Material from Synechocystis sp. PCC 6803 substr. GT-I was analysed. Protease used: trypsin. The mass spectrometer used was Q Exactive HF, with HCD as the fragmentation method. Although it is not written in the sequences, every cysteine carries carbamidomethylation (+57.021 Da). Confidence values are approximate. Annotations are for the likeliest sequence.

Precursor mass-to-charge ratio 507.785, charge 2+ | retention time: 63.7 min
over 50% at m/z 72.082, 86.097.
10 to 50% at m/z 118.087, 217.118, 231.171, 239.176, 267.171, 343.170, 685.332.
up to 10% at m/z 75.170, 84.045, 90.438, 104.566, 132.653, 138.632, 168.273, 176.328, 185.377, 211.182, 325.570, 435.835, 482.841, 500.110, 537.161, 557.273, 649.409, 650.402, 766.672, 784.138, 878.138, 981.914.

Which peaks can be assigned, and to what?
  72.082 V immonium
  84.045 E-H2O immonium
  86.097 L/I immonium
  118.087 y1
  231.171 y2
  557.273 b4
  685.332 b5

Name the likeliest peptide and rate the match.
LEWQQVLV, probability 99%

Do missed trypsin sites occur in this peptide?
Missed sites: 0.

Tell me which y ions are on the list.
y1 and y2.

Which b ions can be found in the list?
b4 and b5.